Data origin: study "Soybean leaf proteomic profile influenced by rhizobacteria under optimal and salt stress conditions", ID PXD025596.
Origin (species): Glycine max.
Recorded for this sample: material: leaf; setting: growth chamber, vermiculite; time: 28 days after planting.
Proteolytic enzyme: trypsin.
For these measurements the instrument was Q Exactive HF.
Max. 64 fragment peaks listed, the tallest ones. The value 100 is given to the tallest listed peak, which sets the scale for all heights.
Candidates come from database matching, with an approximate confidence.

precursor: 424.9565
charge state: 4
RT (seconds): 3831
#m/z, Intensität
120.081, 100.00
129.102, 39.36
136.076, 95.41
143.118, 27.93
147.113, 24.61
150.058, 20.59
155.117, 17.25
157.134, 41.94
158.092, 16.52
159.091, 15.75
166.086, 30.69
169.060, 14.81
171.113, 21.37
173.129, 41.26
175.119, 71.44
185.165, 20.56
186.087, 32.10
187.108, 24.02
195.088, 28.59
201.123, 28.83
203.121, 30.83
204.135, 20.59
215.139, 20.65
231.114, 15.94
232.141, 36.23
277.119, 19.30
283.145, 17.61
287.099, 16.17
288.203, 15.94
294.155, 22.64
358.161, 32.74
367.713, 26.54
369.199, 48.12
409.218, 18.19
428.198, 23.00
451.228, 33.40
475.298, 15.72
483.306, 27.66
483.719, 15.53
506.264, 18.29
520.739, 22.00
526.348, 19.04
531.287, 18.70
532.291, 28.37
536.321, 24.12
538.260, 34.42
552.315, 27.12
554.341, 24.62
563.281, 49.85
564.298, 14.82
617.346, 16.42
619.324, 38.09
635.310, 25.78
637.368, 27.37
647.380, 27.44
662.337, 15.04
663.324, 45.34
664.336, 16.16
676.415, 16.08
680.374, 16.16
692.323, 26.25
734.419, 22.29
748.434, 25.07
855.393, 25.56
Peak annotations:
y1: 175.119
y2: 232.141
y3: 369.199
y4: 506.264
y5: 563.281
y6: 692.323
y7: 855.393
y7++: 428.198
y9++: 520.739
b3: 358.161
y1-NH3: 158.092
a2: 215.139
imm Y: 136.076
Possible peptides:
- IEDVSLGQYEGHHGR - 0.99
Mods: none; Monoisotopic mass: 1695.7965 Da; Bond coverage: 9 of 14; Observed mass: 1695.797 Da